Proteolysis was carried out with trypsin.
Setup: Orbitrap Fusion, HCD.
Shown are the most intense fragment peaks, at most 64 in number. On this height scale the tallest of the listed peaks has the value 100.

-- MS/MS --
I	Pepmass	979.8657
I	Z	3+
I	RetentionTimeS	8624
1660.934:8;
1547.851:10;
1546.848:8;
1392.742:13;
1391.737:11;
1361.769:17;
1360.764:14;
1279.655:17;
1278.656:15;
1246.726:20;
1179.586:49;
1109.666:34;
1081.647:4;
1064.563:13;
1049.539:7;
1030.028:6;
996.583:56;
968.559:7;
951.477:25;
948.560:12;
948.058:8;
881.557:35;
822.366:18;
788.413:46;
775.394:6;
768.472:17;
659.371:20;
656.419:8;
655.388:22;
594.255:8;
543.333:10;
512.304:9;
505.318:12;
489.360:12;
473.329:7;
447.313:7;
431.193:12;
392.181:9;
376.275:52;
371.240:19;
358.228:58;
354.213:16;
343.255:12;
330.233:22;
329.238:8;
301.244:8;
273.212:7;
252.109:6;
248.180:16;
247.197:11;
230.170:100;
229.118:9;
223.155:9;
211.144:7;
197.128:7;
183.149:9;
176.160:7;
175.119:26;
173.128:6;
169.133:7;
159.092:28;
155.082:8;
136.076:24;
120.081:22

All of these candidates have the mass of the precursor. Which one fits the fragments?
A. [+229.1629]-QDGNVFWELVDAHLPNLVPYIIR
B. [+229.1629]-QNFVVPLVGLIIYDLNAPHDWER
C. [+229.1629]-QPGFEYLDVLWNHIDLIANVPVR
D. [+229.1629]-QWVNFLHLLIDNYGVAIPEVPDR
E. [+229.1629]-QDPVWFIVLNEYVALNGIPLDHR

Best fit: C
Matches (b and y ions) = 2 for A, 2 for B, 19 for C, 2 for D and 2 for E.

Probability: 99%
What each peak is: imm F (120.08); imm Y (136.08); internal-PG (155.08); imm W (159.09); internal-VP-28 (169.13); y1 (175.12); internal-VP (197.13); internal-LD (229.12); tag ion (230.17); internal-NH (252.11); a1 (330.23); y3-17 (354.21); b1 (358.23); y3 (371.24); internal-YLD (392.18); internal-PGFE (431.19); b3 (512.30); internal-PGFEY (594.26); y6 (655.39); b4 (659.37); y7 (768.47); b5 (788.41); y8 (881.56); b6 (951.48); y9 (996.58); b7 (1064.56); y10 (1109.67); b8 (1179.59); y11 (1246.73); b9 (1278.66); b9 isotope (1279.66); y12 (1360.76); y12 isotope (1361.77); b10 (1391.74); b10 isotope (1392.74); y13 (1546.85); y13 isotope (1547.85)